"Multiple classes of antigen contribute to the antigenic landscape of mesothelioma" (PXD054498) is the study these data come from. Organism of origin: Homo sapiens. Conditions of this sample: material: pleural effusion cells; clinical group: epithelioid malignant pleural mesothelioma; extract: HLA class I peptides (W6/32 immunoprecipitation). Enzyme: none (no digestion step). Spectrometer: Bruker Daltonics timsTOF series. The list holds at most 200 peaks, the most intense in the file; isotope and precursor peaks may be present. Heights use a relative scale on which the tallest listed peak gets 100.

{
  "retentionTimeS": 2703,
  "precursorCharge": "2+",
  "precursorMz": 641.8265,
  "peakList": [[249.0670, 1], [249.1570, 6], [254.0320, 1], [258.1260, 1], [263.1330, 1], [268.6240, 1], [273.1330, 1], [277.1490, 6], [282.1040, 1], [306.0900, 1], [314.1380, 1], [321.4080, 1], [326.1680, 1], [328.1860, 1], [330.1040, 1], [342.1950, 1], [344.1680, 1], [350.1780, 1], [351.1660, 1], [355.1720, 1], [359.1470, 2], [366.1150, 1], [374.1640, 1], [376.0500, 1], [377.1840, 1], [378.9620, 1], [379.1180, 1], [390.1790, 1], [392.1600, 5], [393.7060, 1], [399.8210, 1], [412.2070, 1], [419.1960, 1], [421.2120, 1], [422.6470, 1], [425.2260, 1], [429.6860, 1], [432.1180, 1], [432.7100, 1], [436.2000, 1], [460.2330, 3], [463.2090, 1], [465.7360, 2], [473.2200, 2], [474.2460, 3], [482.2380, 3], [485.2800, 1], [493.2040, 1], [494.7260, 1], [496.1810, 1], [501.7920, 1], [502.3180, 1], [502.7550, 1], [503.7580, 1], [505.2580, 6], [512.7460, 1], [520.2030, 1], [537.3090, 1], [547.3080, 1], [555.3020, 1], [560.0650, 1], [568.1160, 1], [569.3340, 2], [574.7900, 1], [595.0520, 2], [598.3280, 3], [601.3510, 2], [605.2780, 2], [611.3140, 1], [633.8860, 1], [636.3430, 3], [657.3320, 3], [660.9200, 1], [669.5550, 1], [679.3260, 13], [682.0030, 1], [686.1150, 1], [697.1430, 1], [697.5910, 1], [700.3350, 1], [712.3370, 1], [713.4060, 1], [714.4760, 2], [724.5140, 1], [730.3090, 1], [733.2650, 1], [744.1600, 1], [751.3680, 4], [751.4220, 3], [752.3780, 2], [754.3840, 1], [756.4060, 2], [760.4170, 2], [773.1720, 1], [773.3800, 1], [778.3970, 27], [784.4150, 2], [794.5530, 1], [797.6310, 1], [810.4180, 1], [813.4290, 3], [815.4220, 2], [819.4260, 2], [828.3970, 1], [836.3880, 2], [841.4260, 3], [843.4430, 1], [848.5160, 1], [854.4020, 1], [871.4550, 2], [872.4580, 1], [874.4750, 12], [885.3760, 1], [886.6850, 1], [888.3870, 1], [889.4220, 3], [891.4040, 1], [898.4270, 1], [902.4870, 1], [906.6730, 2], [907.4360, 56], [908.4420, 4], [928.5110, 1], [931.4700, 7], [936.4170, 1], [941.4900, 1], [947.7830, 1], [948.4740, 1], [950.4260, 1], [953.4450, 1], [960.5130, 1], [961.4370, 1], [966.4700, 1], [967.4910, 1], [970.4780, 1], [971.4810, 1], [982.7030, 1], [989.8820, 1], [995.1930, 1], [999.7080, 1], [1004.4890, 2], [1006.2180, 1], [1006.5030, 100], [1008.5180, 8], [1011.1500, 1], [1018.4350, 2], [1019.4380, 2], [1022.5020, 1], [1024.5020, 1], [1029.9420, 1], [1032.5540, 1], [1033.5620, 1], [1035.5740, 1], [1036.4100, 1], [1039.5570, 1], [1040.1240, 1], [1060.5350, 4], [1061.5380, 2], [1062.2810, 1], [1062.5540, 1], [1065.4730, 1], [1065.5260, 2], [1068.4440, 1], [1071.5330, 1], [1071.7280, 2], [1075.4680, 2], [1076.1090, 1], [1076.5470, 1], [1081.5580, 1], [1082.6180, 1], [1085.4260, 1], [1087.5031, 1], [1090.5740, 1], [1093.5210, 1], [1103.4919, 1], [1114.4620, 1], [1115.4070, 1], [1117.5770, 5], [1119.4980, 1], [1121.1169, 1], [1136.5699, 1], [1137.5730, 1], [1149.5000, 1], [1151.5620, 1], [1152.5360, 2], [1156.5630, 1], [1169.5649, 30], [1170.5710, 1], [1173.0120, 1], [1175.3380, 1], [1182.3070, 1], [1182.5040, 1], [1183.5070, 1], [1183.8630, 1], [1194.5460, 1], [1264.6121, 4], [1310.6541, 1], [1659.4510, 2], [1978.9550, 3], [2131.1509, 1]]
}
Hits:
#1 IYVEVRNWGF (very high)
Formula: C62H87N15O15
Monoisotopic mass: 1281.6506 Da
Precursor error: -9.5 ppm
Intensity explained: 56%
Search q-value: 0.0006
Protein match: Fibrocystin-L (PKHD1L1, Q86WI1)
Position in protein: 1306-1315
Species: Homo sapiens
Precursor neutral mass: 1281.638 Da
Residues whose order the peaks leave open: none
Assigned peaks: 1006.5030 is y8; 907.4360 is y7; 1169.5649 is y9; 778.3970 is y6; 679.3260 is y5; 874.4750 is b7; 277.1490 is b2; 505.2580 is b4; 249.1570 is a2; 1117.5770 is b9; 1060.5350 is b8; 908.4420 is y7 iso1; 889.4220 is y7-H2O; 760.4170 is b6; 1061.5380 is b8 iso1; 1152.5360 is y9-NH3; 1032.5540 is a8; 263.1330 is internal-YV; 1033.5620 is a8 iso1; 328.1860 is internal-VEV; 1151.5620 is y9-H2O; 1170.5710 is y9 iso1; 1062.5540 is b8 iso2